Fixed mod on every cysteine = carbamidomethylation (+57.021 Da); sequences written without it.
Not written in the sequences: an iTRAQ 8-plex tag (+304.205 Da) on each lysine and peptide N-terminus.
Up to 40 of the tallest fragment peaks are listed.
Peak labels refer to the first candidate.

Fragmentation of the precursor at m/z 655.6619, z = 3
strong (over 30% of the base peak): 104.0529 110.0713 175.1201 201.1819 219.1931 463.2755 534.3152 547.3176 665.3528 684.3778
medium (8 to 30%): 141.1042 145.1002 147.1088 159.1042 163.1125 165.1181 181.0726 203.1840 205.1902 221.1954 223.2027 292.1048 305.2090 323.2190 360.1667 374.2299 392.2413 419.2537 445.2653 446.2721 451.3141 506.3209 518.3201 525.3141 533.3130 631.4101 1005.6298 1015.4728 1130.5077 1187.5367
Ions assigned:
y1	175.12
y4	446.27
y5	547.32
y6	684.38
y9	1015.47
y10	1130.51
y11	1187.54
b1	392.24
b2	463.28
b3	534.32
b4	665.35
b2-H2O	445.27
a3	506.32
immonium M	104.05
immonium H	110.07
intact tag	305.21
Call: SAAMLGN[Deamidated]SEDHTALSR (85%) / SAAMLGNSEDHTALSR with an M+1 precursor (10%)
A deamidated peptide is hard to tell from a heavier isotope of the unmodified one.
Chemical formula: C73[13C]7H133N24[15N]O30S
Monoisotopic mass: 1963.9576 Da
Precursor mass error: +3.2 ppm
Bonds covered: 11 of 15
Protein: Sorting nexin-2 (SNX2, A0A8C2QX43)
Species: Capra hircus
Measured neutral mass: 1963.964 Da

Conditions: The specimen is from Capra hircus. Sample conditions: strain: Anhui white goat; material: ovary; itraq mix: prepubertal and pubertal ovaries. enzyme=trypsin. Tandem mass spectra were obtained on Q Exactive HF.